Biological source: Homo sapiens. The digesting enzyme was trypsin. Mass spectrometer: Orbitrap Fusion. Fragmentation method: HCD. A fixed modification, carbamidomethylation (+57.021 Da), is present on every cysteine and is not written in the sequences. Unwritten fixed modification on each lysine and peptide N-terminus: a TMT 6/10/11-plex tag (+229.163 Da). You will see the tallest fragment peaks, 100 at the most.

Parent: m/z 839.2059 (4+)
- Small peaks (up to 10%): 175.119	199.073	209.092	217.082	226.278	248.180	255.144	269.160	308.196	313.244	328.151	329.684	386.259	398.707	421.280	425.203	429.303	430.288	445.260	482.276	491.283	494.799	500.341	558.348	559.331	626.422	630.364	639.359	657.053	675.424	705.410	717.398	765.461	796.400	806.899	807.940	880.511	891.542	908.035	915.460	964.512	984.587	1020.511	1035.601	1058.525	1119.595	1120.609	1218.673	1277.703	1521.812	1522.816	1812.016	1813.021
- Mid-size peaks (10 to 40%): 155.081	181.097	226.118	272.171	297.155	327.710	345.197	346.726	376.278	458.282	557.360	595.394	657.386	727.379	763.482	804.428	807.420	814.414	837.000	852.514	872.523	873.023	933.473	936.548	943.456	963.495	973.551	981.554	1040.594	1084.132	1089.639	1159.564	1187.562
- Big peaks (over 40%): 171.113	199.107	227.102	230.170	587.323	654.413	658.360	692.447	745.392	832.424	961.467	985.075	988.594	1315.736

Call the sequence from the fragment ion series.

Given a precursor m/z of 839.2059 and a charge of 4+, the neutral mass equals 3352.794 Da.

The y series is read from the C-terminus and starts from water plus a proton (19.018):
y1 175.119: +156.101 = R
y2 272.171: +97.052 = P
y 595.394: +323.223 = an unresolved gap
y 692.447: +97.053 = P
y 763.482: +71.035 = A
y 891.542: +128.060 = Q
y 988.594: +97.052 = P
y 1089.639: +101.045 = T
y 1218.673: +129.034 = E
y 1315.736: +97.063 = P
From the final y ion to the full peptide (MH+): 2038.07 = an unresolved gap

Starting from a proton (1.007), the b series reads from the N-terminus:
b1 345.197: +344.190 = D with the terminal +229.16
b2 458.282: +113.085 = L/I
b3 587.323: +129.041 = E
b4 658.360: +71.037 = A
b5 745.392: +87.032 = S
b6 832.424: +87.032 = S
b7 961.467: +129.043 = E
b8 1058.525: +97.058 = P
b9 1187.562: +129.037 = E

The complement of y 1315.736 lies 851.51 from b 1187.562: an unresolved gap

The steps fix DLEASSEPE[gap 851.51]PETPQAP[gap 323.223]PR, where a mass stands for residues that they leave open. Leu and Ile weigh the same, so both are written L.

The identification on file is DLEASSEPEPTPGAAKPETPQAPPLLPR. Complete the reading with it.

Gap 851.51 -> PTPGAAK[TMT6plex] (851.507)
Gap 323.223 -> PLL (323.221)
Calculated mass 3352.792 Da; observed 3352.794 Da.

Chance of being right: 0.99
Ion assignments: 155.081 [PG internal], 171.113 [PT-28 internal], 175.119 [y1], 181.097 [PT-18 internal], 199.073 [SE-18 internal], 199.107 [PT internal], 209.092 [EP-18 internal], 217.082 [SE internal], 226.118 [PQ internal], 227.102 [EP internal], 230.170 [cleaved tag], 255.144 [y2-17], 272.171 [y2], 297.155 [PQA internal], 308.196 [PPL internal], 328.151 [EPT internal], 345.197 [b1], 346.726 [y6^2+], 421.280 [PPLL internal], 425.203 [PEPT internal], 429.303 [AK internal], 430.288 [a2], 458.282 [b2], 494.799 [y9^2+], 500.341 [AAK internal], 557.360 [GAAK internal], 559.331 [a3], 587.323 [b3], 595.394 [y5], 630.364 [a4], 654.413 [PGAAK internal], 657.053 [y17^3+], 657.386 [y17^3+ isotope], 658.360 [b4], 675.424 [y6-17], 692.447 [y6], 717.398 [a5], 727.379 [b5-18], 745.392 [b5], 763.482 [y7], 804.428 [a6], 814.414 [b6-18], 832.424 [b6], 837.000 [y13^2+], 872.523 [y14^2+], 873.023 [y14^2+ isotope], 891.542 [y8], 908.035 [y15^2+], 933.473 [a7], 936.548 [y16^2+], 943.456 [b7-18], 961.467 [b7], 985.075 [y17^2+], 988.594 [y9], 1035.601 [y18^2+], 1058.525 [b8], 1084.132 [y19^2+], 1089.639 [y10], 1159.564 [a9], 1187.562 [b9], 1218.673 [y11], 1315.736 [y12]